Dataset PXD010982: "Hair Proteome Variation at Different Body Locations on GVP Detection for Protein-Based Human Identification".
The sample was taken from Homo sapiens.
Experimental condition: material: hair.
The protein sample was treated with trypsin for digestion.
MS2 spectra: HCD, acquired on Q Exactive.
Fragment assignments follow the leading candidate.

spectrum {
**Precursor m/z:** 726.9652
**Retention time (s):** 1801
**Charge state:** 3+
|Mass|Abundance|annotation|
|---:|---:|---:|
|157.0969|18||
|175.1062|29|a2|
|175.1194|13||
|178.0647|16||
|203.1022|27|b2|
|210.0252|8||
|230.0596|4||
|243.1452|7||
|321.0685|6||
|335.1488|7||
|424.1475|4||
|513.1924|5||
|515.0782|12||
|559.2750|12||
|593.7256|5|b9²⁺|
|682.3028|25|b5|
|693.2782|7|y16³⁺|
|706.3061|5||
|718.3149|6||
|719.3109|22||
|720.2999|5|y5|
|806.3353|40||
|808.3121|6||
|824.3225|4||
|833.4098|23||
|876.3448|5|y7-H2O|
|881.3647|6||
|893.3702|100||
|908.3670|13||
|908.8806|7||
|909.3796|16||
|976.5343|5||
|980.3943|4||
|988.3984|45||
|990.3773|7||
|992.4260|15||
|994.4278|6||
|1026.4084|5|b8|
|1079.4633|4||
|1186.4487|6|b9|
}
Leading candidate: TTYC[Carbamidomethyl]RPSC[Carbamidomethyl]C[Carbamidomethyl]VSSC[Carbamidomethyl]C[Carbamidomethyl]RPQ
Probability: 65%
Observed mass: 2177.874 Da